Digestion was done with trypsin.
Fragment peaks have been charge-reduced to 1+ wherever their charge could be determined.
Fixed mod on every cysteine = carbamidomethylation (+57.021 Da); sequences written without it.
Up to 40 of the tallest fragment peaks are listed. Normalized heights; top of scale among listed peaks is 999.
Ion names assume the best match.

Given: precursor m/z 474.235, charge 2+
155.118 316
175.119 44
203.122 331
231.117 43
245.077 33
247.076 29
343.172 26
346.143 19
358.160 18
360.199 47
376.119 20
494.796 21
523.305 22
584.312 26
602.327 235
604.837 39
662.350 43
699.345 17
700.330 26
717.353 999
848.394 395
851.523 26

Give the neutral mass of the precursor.
946.455 Da = 2 × (m/z − 1.00728).

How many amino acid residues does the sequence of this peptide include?
8 residues in total.

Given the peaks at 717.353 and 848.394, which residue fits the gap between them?
The step is 131.041; methionine (M) has residue mass 131.040 and matches it.

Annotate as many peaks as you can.
| m/z | ion |
|---|---|
| 175.12 | y1 |
| 203.12 | a2 |
| 231.12 | b2 |
| 245.08 | DE internal |
| 247.08 | MD internal |
| 343.17 | y3-NH3 |
| 346.14 | b3 |
| 358.16 | DEL internal |
| 360.20 | y3 |
| 376.12 | MDE internal |
| 584.31 | y5-H2O |
| 602.33 | y5 |
| 699.35 | y6-H2O |
| 700.33 | y6-NH3 |
| 717.35 | y6 |
| 848.39 | y7 |

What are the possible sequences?
VMDELNAR
Probability correct: 0.99
Alternatives: -

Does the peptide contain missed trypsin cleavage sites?
No missed sites.

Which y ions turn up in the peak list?
y1, y3, y5, y6 and y7.